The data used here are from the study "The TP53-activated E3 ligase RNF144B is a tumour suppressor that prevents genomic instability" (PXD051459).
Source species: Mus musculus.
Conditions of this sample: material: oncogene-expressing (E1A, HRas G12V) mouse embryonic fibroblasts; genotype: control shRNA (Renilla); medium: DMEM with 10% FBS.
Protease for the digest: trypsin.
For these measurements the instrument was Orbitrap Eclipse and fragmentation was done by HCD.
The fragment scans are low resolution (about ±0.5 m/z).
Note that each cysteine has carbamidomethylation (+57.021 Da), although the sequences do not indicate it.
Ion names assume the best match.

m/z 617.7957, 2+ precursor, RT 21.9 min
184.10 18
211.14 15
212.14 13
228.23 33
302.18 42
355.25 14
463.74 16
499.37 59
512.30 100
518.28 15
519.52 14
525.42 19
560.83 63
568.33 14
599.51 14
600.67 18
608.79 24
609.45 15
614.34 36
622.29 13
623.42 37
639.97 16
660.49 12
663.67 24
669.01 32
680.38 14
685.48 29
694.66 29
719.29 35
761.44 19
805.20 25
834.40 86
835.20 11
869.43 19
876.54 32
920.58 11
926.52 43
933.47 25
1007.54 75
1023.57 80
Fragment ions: {"211.14": "b2-NH3", "228.23": "b2", "518.28": "y5", "568.33": "y11 2+", "608.79": "p-H2O 2+", "761.44": "y8", "876.54": "y9", "1007.54": "y10"}
Top hit: VQMDGSVSGAQR (good, 90%)
PTMs: none | Precursor error: -0.3 ppm | Matched intensity: 19% | Protein: Liprin-alpha 1 (Ppfia1, B8QI33) | Taxon: Mus musculus | Order not shown by the fragments: G5-V7, S8-R12